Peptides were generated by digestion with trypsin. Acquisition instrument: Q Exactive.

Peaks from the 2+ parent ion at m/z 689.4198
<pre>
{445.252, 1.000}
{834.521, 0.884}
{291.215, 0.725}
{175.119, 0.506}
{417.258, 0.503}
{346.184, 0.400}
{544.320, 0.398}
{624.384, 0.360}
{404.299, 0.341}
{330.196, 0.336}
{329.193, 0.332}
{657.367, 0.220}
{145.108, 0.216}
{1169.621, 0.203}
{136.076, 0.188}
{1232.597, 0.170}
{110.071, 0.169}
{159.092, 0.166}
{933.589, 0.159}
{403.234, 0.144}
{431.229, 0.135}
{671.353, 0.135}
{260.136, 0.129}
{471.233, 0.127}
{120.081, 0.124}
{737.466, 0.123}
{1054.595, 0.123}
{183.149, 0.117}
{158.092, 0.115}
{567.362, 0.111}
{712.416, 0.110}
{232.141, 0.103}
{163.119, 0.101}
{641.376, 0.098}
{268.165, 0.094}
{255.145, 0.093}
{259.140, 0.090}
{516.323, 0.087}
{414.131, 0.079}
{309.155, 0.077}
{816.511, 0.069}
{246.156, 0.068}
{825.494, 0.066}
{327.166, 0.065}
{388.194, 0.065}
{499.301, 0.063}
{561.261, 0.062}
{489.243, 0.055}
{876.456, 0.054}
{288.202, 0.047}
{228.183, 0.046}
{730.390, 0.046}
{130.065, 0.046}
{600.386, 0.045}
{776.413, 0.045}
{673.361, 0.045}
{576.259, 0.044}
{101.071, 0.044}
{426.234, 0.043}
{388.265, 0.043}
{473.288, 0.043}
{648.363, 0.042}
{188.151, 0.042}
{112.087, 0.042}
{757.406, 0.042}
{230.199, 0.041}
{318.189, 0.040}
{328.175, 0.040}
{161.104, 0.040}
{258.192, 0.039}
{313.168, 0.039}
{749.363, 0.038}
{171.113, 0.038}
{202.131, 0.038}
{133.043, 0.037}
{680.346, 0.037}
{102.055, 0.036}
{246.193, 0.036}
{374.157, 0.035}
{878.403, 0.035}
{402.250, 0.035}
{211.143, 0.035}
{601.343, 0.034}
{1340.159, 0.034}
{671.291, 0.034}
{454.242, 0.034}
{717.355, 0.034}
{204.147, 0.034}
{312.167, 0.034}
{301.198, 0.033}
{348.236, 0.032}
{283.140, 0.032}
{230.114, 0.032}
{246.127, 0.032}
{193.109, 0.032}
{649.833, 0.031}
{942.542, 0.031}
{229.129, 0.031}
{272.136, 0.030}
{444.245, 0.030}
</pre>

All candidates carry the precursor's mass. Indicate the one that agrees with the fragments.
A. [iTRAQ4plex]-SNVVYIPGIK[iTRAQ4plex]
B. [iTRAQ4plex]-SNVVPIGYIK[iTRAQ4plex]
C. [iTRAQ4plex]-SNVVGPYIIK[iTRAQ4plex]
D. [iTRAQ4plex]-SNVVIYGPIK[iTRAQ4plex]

B; [iTRAQ4plex]-SNVVPIGYIK[iTRAQ4plex].

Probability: 0.99
Ions assigned: b3 at 445.252 | y6 at 834.521 | y1 at 291.215 | a3 at 417.258 | b2 at 346.184 | b4 at 544.320 | y4 at 624.384 | y2 at 404.299 | whole tag at 145.108 | imm(Y) at 136.076 | y7 at 933.589 | internal PIGY at 431.229 | y5 at 737.466 | internal PI-28 at 183.149 | y3 at 567.362 | b1 at 232.141 | b5 at 641.376 | internal PIG at 268.165 | a4 at 516.323 | a2 at 318.189 | b2-18 at 328.175 | internal IG at 171.113 | internal PI at 211.143 | a1 at 204.147